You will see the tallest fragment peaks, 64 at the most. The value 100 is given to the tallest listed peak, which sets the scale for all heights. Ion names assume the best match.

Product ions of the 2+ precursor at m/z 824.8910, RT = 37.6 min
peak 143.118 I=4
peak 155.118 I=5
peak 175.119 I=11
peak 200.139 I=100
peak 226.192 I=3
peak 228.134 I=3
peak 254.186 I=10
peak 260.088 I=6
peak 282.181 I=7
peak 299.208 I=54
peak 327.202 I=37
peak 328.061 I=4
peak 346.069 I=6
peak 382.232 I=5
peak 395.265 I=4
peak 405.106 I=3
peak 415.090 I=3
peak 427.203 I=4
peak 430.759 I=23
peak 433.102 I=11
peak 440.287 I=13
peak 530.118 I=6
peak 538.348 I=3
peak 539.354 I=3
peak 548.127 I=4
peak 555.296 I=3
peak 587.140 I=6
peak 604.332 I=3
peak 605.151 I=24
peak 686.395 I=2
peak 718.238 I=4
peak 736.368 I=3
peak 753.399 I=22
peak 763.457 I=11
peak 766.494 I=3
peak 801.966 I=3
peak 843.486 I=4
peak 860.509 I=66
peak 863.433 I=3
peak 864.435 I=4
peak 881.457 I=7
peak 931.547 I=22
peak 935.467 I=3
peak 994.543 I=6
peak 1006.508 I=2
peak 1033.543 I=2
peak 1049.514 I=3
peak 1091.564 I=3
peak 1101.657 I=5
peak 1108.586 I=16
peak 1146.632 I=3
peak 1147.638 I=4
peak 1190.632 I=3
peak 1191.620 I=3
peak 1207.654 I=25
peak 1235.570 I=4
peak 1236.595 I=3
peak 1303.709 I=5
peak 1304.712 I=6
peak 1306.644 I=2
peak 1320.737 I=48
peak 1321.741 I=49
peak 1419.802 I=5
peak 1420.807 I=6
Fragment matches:
y1 175.119
y4 538.348
y6 763.457
y7 860.509
y7++ 430.759
y8 931.547
y10 1101.657
y12 1303.709
b3 346.069
b4 433.102
b5 548.127
b6 605.151
b7 718.238
y7-NH3 843.486
b3-H2O 328.061
b4-H2O 415.090
b5-H2O 530.118
b6-H2O 587.140
a4 405.106
internal-SDG 260.088
internal-LAP 282.181
internal-PPQHLI 686.395
y12 13C 1304.712
Candidate: C(pyrocam)SDSDGLAPPQHLIR (confidence 0.75); alternatively other (confidence 0.25)
Precursor neutral mass: 1647.767 Da

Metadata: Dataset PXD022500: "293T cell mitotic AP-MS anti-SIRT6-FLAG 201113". The sample was taken from Homo sapiens. Recorded for this sample: strain: HEK293T; material: cells; treatment: paclitaxel (mitotic arrest); time: mitosis; medium: DMEM with 10% fetal bovine serum; extract: anti-FLAG immunoprecipitation, in-gel digest. Protein cleavage by trypsin. The peptide ions were fragmented by HCD; the mass spectrometer was Q Exactive HF.